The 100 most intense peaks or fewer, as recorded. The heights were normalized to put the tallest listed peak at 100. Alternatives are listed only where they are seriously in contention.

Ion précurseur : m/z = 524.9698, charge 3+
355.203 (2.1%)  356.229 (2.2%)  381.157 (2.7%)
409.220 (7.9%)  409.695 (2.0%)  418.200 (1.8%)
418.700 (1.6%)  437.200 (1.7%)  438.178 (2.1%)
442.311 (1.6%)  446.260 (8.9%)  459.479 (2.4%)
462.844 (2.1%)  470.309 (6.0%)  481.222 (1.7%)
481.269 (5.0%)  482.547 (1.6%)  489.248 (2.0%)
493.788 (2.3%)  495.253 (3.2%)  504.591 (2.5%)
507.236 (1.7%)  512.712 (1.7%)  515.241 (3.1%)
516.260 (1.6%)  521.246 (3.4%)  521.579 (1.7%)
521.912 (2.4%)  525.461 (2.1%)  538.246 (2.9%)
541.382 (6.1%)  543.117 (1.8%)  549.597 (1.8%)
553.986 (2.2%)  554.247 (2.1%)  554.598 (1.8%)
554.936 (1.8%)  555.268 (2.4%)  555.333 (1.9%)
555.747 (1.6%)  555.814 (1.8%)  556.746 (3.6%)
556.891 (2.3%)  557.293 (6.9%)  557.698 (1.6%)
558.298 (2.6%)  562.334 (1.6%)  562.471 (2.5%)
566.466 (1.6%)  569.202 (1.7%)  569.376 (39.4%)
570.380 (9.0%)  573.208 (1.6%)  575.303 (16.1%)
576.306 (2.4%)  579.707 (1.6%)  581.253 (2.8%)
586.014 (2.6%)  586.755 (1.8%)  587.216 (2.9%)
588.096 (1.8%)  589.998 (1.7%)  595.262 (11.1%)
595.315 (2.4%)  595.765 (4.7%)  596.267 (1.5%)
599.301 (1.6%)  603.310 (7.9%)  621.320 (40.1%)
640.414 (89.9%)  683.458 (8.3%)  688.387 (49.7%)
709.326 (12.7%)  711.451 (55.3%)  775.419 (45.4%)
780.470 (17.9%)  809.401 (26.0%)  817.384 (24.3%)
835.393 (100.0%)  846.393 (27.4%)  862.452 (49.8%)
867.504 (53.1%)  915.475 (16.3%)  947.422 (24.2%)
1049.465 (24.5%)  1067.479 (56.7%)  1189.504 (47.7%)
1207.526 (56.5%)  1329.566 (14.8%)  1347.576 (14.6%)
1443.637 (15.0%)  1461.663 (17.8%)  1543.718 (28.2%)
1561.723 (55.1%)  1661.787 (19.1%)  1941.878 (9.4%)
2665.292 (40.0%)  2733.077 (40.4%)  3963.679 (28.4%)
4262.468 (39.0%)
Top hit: RVTLVAASSLEAEVK [99%]
Modifications: none
Bond coverage: 8 of 14
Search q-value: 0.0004
Protein: Large ribosomal subunit protein uL18 (rplR, Q18CH4)
Position in protein: 50-64
Neutral mass: 1571.888 Da
Assignments:
640.414 b6
711.451 b7
867.504 b9-H2O
862.452 y8
688.387 y6
775.419 y7
569.376 b5
780.470 b8-H2O
915.475 y9-H2O
575.303 y5
570.380 b5+i
446.260 y4
683.458 a7
557.293 y5-H2O
541.382 a5
470.309 b4
558.298 y5-H2O+i
576.306 y5+i
356.229 b7²⁺
555.814 b11-NH3²⁺
442.311 a4

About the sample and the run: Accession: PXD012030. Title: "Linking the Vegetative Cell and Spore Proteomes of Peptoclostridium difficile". Sampled organism(s): Clostridioides difficile 630. Conditions of this sample: strain: 630; method: 15N metabolic labelling; ZIC-HILIC fractionation; nanoLC FT-ICR MS/MS. Proteolytic enzyme: trypsin.